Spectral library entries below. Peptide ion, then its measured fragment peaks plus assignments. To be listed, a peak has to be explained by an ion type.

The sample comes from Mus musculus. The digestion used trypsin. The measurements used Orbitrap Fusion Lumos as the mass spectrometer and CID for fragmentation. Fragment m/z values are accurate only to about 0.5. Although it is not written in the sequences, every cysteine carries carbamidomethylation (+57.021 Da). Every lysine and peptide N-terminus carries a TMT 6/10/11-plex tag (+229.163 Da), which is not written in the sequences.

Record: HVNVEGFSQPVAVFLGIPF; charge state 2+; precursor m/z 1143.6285
712.6 : 56 <b11^2+>; 748.2 : 186 <b12^2+>; 797.7 : 427 <b13^2+>; 871.2 : 235 <b14^2+>
927.9 : 210 <b15^2+>; 956.3 : 1000 <b16^2+>; 1012.9 : 492 <b17^2+ or b7>; 1210.6 : 20 <b9-17>
1227.6 : 65 <b9>; 1494.8 : 13 <b12>; 1593.9 : 33 <b13>
Confidence in the match: firm, 99%

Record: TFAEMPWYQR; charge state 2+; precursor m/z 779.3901
303.2 : 107 <y2 or a1>; 331.2 : 153 <b1>; 478.3 : 231 <b2>; 549.3 : 306 <b3>
614.3 : 116 <y9^2+>; 650.4 : 187 <a4>; 678.3 : 1000 <b4>; 749.3 : 515 <y5>
770.4 : 538 <parent-18^2+>; 809.3 : 604 <b5>; 880.4 : 697 <y6>; 1009.4 : 363 <y7>
1080.5 : 373 <y8>; 1092.5 : 283 <b7>; 1227.5 : 359 <y9>; 1255.6 : 191 <b8>
Confidence in the match: firm, 99%

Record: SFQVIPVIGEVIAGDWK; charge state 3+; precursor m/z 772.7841
376.2 : 321 <y1>; 557.2 : 177 <b8^2+>; 562.3 : 197 <y2>; 650.2 : 329 <b10^2+>
677.2 : 256 <y3>; 699.9 : 794 <b11^2+>; 734.2 : 1000 <y4>; 735.4 : 142 <y4 13C>
756.4 : 854 <b12^2+>; 792.0 : 504 <b13^2+>; 804.4 : 581 <b5>; 805.4 : 193 <y5>
820.5 : 123 <b14^2+>
Confidence in the match: firm, 99%